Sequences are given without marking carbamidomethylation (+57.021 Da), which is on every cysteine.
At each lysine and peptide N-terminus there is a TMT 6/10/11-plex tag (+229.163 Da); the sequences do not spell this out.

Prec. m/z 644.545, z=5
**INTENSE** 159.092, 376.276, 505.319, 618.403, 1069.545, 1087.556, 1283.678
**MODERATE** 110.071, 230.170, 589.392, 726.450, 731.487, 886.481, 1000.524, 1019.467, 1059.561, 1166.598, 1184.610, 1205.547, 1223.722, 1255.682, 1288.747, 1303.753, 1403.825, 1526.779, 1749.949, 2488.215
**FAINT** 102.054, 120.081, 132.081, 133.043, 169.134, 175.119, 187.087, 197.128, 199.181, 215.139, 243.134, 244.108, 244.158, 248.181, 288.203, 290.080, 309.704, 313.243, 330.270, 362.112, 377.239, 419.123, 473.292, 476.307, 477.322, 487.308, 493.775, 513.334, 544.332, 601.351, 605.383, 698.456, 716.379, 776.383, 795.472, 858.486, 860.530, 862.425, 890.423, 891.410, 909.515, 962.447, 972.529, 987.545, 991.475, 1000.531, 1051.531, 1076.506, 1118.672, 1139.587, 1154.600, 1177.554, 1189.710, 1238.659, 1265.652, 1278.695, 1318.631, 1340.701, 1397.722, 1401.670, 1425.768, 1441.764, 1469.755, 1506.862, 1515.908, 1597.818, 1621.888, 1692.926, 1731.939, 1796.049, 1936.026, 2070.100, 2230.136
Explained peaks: 376.28 -> y1 +K, 505.32 -> y2 +E, 618.40 -> y3 +L, 309.70 -> y3++, 731.49 -> y4 +L, 860.53 -> y5 +E, 1506.86 -> y8 +KCE, 1621.89 -> y9 +D, 1692.93 -> y10 +A, 1749.95 -> y11 +G, 1936.03 -> y12 +W, 377.24 -> b1 +F, 476.31 -> b2 +V, 589.39 -> b3 +I, 726.45 -> b4 +H, 886.48 -> b5 +C, 1000.52 -> b6 +N, 1087.56 -> b7 +S, 1184.61 -> b8 +P, 1283.68 -> b9 +V, 1469.76 -> b10 +W, 1526.78 -> b11 +G, 1597.82 -> b12 +A, 2070.10 -> b14 +DK, 2230.14 -> b15 +C, 2488.22 -> b17 +EE, 487.31 -> y2-H2O, 244.16 -> y2-H2O++, 1731.94 -> y11-H2O, 1069.55 -> b7-H2O, 1166.60 -> b8-H2O, 698.46 -> a4, 858.49 -> a5, 972.53 -> a6, 1059.56 -> a7, 1255.68 -> a9, 1441.76 -> a10, 169.13 -> PV-CO internal, 197.13 -> PV internal, 215.14 -> EL-CO internal, 243.13 -> EL internal, 244.11 -> WG internal, 290.08 -> CE internal, 362.11 -> CNS internal, 419.12 -> CEE internal, 473.29 -> DK internal, 544.33 -> ADK internal, 601.35 -> GADK internal, 776.38 -> KCEE internal, 102.05 -> imm E, 110.07 -> imm H, 120.08 -> imm F, 133.04 -> imm C(cam), 159.09 -> imm W, 230.17 -> cleaved tag
Rank 1: FVIHCNSPVWGADKCEELLEK
Confidence: 0.99
Other candidates: nothing close
Mods: only the fixed ones; Formula: C136[13C]12H231N32[15N]3O40S2; Monoisotopic mass: 3217.6873 Da; Intensity explained: 77%; From protein: Core histone macro-H2A.1 (MACROH2A1, O75367); Neutral mass: 3217.689 Da

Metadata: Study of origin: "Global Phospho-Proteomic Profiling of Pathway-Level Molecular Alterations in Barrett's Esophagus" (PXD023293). Sample: Homo sapiens. Recorded for this sample: material: esophageal biopsy; multiplexed: Barrett's esophagus, paired adjacent normal and non-Barrett's control biopsies. Enzymatic digestion was performed using trypsin. Spectrometer: Q Exactive HF-X. Charge deconvolution was applied to those fragments whose charge was readable.